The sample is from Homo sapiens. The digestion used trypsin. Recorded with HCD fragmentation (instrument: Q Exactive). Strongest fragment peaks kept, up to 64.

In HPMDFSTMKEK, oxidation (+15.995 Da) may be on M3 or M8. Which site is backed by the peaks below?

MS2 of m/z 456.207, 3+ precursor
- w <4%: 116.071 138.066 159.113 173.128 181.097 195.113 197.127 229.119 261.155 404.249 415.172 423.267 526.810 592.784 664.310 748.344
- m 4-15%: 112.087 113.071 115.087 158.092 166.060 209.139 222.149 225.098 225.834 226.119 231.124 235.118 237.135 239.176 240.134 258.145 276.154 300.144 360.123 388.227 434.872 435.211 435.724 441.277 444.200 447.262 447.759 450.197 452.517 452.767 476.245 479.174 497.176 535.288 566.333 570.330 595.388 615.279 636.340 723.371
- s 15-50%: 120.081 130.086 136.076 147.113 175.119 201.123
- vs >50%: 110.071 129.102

Placement on M3 fits b4 at 497.176, y5 at 636.340 and y6 at 723.371; placement on M8 does not. The modification is on M3: HPM(ox)DFSTMKEK.

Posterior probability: 0.99
Annotation:
y1	147.11
y2	276.15
y3	404.25
y4	535.29
y5	636.34
y6	723.37
y7++	435.72
y10++	615.28
b2	235.12
b4	497.18
y1-H2O	129.10
y1-NH3	130.09
y2-H2O	258.15
b4-H2O	479.17
p-CH4SO+++	434.87
p-H2O+++	450.20
int PM(ox)D	360.12
immonium H	110.07
immonium F	120.08
p-CH4SO+++ isotope	435.21